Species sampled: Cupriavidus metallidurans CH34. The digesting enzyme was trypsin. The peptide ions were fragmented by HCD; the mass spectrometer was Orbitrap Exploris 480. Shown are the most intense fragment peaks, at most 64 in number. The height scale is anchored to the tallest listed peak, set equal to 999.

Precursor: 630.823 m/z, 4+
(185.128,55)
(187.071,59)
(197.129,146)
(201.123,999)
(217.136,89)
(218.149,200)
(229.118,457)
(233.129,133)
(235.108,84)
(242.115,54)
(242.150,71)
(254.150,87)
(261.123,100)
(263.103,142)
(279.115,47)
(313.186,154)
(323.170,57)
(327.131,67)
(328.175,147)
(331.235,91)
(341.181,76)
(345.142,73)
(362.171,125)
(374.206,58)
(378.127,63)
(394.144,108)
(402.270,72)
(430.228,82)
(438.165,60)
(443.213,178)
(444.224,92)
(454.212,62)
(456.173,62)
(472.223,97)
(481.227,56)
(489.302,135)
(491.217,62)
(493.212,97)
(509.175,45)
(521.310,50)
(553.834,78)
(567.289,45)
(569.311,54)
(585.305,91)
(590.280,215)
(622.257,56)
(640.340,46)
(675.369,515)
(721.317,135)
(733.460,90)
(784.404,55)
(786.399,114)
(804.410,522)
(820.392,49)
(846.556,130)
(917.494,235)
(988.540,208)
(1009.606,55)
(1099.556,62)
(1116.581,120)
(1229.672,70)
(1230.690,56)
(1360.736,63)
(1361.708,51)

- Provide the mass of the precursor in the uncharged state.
  2519.263 Da, the result of (m/z minus 1.00728) times 4.

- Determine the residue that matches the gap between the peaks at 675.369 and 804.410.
  A gap of 129.041 fits glutamate (E), residue mass 129.043.

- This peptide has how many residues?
  24 residues in total.

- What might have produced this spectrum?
  DLVDFMVSGPVMIQALEGESAIAK
Est. probability: 99%

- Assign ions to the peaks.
  int(AL)	185.13
int(EG)	187.07
int(PV)	197.13
a2	201.12
y2	218.15
b2	229.12
int(DF-28)	235.11
int(SGP)	242.12
int(IQ)	242.15
int(GPV)	254.15
int(DF)	263.10
int(FM)	279.12
int(IQA)	313.19
y3	331.24
int(VSGP)	341.18
int(GESA)	345.14
int(VDF)	362.17
int(DFM)	394.14
y4	402.27
b4	443.21
int(MIQA)	444.22
y5	489.30
int(VDFM)	493.21
int(PVMIQ)	569.31
b5	590.28
y7	675.37
b6	721.32
y8-18	786.40
y8	804.41
b7	820.39
y9	917.49
y10	988.54
y11-17	1099.56
y11	1116.58
y12	1229.67